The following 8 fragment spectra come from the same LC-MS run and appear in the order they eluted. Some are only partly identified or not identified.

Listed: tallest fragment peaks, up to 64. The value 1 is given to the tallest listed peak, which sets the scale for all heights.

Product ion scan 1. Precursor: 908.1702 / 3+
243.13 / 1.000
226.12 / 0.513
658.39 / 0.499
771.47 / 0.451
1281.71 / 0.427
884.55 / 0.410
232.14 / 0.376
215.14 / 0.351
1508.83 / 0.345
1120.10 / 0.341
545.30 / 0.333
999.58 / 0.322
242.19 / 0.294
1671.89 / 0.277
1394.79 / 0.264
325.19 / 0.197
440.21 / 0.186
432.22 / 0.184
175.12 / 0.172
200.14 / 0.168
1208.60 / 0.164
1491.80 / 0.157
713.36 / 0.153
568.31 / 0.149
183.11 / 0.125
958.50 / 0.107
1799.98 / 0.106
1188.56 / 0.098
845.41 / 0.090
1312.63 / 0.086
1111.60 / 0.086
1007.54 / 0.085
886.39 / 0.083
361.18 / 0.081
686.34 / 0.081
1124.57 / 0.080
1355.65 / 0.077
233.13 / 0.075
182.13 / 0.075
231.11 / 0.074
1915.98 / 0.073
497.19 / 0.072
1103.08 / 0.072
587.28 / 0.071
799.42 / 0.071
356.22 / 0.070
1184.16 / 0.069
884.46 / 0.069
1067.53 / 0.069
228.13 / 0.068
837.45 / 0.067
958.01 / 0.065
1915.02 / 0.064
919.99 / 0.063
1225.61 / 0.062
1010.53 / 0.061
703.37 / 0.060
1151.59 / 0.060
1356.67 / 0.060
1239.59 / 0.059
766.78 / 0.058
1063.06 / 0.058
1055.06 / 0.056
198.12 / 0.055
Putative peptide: IEIKPQVDKYNIN[-17.0265]GKDIIILAEGR 70%
Measured neutral mass: 2721.489 Da
Annotated peaks:
* 175.12 = y1
* 232.14 = y2
* 361.18 = y3
* 432.22 = y4
* 545.30 = y5
* 658.39 = y6
* 771.47 = y7
* 884.55 = y8
* 999.58 = y9
* 1281.71 = y12
* 1394.79 = y13
* 1508.83 = y14
* 1671.89 = y15
* 1799.98 = y16
* 1915.02 = y17
* 958.01 = y17^2
* 1007.54 = y18^2
* 1120.10 = y20^2
* 1184.16 = y21^2
* 243.13 = b2
* 356.22 = b3
* 919.99 = b16^2
* 1491.80 = y14-NH3
* 1063.06 = y19-NH3^2
* 1111.60 = y20-NH3^2
* 215.14 = a2
* 198.12 = internal-PQ-CO
* 200.14 = internal-QV-CO
* 226.12 = internal-PQ
* 228.13 = internal-QV
* 242.19 = internal-IK
* 325.19 = internal-PQV
* 440.21 = internal-PQVD
* 568.31 = internal-PQVDK

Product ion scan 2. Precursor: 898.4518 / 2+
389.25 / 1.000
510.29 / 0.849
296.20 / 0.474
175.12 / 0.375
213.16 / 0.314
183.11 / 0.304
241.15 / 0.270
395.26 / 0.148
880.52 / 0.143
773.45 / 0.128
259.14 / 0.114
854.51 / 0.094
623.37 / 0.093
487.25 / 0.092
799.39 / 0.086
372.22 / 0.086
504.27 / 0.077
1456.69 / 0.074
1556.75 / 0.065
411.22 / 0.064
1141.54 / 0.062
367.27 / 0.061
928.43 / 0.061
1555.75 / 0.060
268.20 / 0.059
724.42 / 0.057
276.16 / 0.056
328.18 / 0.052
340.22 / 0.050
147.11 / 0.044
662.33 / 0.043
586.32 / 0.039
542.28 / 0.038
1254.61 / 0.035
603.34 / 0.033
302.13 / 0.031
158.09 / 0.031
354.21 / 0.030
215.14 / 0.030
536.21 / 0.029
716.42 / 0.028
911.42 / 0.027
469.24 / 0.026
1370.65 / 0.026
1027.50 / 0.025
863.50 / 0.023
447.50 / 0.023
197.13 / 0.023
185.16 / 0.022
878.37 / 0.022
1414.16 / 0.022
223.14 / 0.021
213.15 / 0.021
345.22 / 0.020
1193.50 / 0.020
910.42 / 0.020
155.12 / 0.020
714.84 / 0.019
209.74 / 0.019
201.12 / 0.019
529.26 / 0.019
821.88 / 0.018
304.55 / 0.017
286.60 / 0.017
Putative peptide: [+42.0106]-VVVSDINVEHGEETVK 85%
Formula: C77H126N20O29
Calculated mass: 1794.9000 Da
Species: Flavobacterium johnsoniae
Measured neutral mass: 1794.889 Da
Annotated peaks:
* 147.11 = y1
* 662.33 = y6
* 799.39 = y7
* 928.43 = y8
* 1027.50 = y9
* 1141.54 = y10
* 1254.61 = y11
* 1456.69 = y13
* 1555.75 = y14
* 241.15 = b2
* 340.22 = b3
* 542.28 = b5
* 910.42 = y8-H2O
* 223.14 = b2-H2O
* 213.16 = a2
* 1556.75 = y14+i

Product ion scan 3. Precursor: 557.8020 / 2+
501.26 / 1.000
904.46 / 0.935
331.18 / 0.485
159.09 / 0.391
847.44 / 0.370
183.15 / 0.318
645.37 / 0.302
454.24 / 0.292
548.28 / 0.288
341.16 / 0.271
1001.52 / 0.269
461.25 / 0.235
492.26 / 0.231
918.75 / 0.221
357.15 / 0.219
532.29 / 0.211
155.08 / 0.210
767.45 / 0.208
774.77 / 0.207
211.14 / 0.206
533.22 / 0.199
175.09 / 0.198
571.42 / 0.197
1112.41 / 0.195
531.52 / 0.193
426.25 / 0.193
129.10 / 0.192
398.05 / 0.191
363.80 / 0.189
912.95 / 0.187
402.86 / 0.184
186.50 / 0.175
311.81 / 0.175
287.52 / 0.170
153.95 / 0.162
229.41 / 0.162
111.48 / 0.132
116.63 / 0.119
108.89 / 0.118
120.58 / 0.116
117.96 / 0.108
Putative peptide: LPGW[+15.9949]IAQWK 70%
Measured neutral mass: 1113.589 Da
Annotated peaks:
* 461.25 = y3
* 532.29 = y4
* 645.37 = y5
* 847.44 = y6
* 904.46 = y7
* 1001.52 = y8
* 501.26 = y8^2
* 211.14 = b2
* 129.10 = y1-H2O
* 183.15 = a2
* 155.08 = internal-PG
* 357.15 = internal-PGW[+15.9949]
* 159.09 = imm(W)

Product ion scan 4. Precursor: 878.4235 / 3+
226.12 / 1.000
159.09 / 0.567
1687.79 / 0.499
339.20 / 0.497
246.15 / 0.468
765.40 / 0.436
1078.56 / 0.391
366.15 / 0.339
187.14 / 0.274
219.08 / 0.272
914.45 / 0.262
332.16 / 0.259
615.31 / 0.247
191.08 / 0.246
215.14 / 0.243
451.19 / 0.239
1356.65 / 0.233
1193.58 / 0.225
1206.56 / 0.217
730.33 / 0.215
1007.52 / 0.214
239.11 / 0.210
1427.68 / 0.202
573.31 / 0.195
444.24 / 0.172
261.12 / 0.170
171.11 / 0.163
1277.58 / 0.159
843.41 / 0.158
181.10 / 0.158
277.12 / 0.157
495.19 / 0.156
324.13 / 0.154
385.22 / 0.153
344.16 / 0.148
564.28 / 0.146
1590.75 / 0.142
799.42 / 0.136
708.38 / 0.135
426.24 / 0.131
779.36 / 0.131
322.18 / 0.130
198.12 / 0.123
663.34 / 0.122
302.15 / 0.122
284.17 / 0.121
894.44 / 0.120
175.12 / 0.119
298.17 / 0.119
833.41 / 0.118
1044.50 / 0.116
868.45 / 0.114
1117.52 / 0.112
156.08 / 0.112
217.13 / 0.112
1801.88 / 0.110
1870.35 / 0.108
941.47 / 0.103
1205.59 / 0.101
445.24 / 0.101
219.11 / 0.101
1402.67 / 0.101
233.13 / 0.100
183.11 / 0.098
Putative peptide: M[+15.9949]AFELPQLPYAYDALEPH[+57.0215]IDAR 70%
Measured neutral mass: 2632.249 Da
Annotated peaks:
* 175.12 = y1
* 246.15 = y2
* 181.10 = y3^2
* 765.40 = y6
* 894.44 = y7
* 1007.52 = y8
* 1078.56 = y9
* 1193.58 = y10
* 1356.65 = y11
* 1427.68 = y12
* 1590.75 = y13
* 1687.79 = y14
* 219.08 = b2
* 366.15 = b3
* 495.19 = b4
* 344.16 = y3-NH3
* 302.15 = b3-CH4SO
* 191.08 = a2
* 332.16 = internal-PYA
* 339.20 = internal-LPQ
* 445.24 = internal-LPYA

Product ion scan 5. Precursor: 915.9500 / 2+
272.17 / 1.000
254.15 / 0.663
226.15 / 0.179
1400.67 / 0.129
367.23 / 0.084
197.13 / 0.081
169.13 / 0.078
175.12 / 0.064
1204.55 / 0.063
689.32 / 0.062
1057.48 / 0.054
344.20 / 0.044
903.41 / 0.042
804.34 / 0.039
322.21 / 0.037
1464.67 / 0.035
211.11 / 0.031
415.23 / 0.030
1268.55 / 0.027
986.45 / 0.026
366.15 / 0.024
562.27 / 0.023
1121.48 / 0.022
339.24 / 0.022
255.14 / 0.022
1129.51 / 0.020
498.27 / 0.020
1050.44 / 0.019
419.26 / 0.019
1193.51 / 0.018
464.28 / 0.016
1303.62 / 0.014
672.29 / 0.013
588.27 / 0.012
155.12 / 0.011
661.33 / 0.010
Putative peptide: [+26.0157]-LNIPVFAM[+15.9949]VDTNSDPR 90%
Calculated mass: 1829.8982 Da
Species: Flavobacterium johnsoniae
Measured neutral mass: 1829.885 Da
Annotated peaks:
* 175.12 = y1
* 272.17 = y2
* 588.27 = y5
* 689.32 = y6
* 804.34 = y7
* 903.41 = y8
* 1050.44 = y9
* 1121.48 = y10
* 1268.55 = y11
* 1464.67 = y13
* 254.15 = b2
* 367.23 = b3
* 464.28 = b4
* 255.14 = y2-NH3
* 672.29 = y6-NH3
* 986.45 = y9-CH4SO
* 1057.48 = y10-CH4SO
* 1204.55 = y11-CH4SO
* 1303.62 = y12-CH4SO
* 1400.67 = y13-CH4SO
* 226.15 = a2
* 339.24 = a3
* 169.13 = internal-PV-CO
* 197.13 = internal-PV
* 344.20 = internal-PVF
* 366.15 = internal-FAM[+15.9949]
* 415.23 = internal-PVFA
* 562.27 = internal-PVFAM[+15.9949]
* 661.33 = internal-PVFAM[+15.9949]V

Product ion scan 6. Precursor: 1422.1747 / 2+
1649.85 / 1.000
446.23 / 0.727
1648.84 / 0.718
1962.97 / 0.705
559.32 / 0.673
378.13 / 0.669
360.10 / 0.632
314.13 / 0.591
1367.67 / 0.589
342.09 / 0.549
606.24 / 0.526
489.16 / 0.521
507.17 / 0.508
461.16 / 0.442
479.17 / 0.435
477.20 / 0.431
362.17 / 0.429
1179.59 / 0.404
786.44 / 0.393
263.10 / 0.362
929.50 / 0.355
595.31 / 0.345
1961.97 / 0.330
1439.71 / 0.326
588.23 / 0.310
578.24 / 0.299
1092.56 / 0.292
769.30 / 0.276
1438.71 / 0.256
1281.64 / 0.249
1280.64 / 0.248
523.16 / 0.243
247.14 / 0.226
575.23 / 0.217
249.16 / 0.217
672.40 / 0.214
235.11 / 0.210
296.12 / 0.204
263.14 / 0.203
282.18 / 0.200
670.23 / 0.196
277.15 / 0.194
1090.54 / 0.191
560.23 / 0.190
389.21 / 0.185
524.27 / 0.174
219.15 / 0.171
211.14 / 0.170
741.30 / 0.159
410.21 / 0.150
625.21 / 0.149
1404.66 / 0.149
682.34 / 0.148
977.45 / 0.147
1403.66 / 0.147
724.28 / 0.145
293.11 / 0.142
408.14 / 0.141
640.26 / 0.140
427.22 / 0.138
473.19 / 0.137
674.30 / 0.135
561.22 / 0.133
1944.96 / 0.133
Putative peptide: EDDFVYLPTDPLASTSYE[+14.0157]NILGGNAK 90%
Formula: C127H191N29O45
Calculated mass: 2842.3549 Da
Species: Flavobacterium johnsoniae
Measured neutral mass: 2842.335 Da
Annotated peaks:
* 389.21 = y4
* 446.23 = y5
* 559.32 = y6
* 672.40 = y7
* 786.44 = y8
* 929.50 = y9
* 1092.56 = y10
* 1179.59 = y11
* 1280.64 = y12
* 1367.67 = y13
* 1438.71 = y14
* 1648.84 = y16
* 1961.97 = y19
* 360.10 = b3
* 507.17 = b4
* 606.24 = b5
* 769.30 = b6
* 1944.96 = y19-NH3
* 342.09 = b3-H2O
* 489.16 = b4-H2O
* 588.23 = b5-H2O
* 479.17 = a4
* 578.24 = a5
* 741.30 = a6
* 211.14 = internal-LP
* 219.15 = internal-FV-CO
* 235.11 = internal-DF-CO
* 247.14 = internal-FV
* 249.16 = internal-YL-CO
* 263.10 = internal-DF
* 263.14 = internal-VY
* 277.15 = internal-YL
* 282.18 = internal-PLA
* 296.12 = internal-PTD-H2O
* 314.13 = internal-PTD
* 362.17 = internal-DFV
* 378.13 = internal-DDF
* 410.21 = internal-FVY
* 427.22 = internal-LPTD
* 477.20 = internal-DDFV
* 524.27 = internal-PTDPL
* 595.31 = internal-PTDPLA
* 1281.64 = y12+i
* 1439.71 = y14+i
* 1649.85 = y16+i
* 1962.97 = y19+i

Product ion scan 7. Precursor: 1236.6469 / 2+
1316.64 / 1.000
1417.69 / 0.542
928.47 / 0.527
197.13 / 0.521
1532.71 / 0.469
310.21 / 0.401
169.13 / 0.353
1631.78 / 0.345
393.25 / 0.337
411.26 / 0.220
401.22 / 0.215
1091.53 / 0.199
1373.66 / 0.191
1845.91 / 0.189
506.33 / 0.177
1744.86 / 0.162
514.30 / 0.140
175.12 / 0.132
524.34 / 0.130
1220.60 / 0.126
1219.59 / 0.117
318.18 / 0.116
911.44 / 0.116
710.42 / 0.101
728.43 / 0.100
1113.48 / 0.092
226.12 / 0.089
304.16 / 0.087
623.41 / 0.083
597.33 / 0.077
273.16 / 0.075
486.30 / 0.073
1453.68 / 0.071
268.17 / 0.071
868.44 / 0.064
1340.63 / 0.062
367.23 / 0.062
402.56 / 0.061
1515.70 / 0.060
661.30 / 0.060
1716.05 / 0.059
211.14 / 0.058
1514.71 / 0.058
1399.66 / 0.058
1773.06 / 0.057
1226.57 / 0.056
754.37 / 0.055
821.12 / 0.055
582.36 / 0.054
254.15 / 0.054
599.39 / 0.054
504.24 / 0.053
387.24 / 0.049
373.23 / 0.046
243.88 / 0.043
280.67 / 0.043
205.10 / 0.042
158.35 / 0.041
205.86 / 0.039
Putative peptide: no peptide assigned
Measured neutral mass: 2471.279 Da

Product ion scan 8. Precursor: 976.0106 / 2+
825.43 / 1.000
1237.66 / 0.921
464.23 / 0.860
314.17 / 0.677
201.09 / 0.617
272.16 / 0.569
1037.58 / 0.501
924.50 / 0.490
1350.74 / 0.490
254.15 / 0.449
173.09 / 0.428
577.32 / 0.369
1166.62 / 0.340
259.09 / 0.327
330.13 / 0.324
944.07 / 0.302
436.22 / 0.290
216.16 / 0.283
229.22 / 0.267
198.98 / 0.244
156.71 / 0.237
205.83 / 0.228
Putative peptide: LGTAEEIAELVTFLSSE[+14.0157]K 85%
Formula: C87H143N19O31
Calculated mass: 1950.0197 Da
Species: Flavobacterium johnsoniae
Measured neutral mass: 1950.007 Da
Annotated peaks:
* 464.23 = y4
* 577.32 = y5
* 825.43 = y7
* 924.50 = y8
* 1037.58 = y9
* 1166.62 = y10
* 1237.66 = y11
* 1350.74 = y12
* 272.16 = b3
* 254.15 = b3-H2O
* 173.09 = internal-TA
* 201.09 = internal-AE
* 259.09 = internal-EE
* 314.17 = internal-EIA
* 330.13 = internal-AEE

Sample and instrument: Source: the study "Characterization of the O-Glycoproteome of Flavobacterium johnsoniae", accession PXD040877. The origin of the sample is Flavobacterium johnsoniae UW101. Sample details: strain: UW101; material: soluble fraction; extract: SDS-PAGE gel bands, trypsin digest. Protein digestion was performed with trypsin. Data acquired on Orbitrap Fusion Lumos.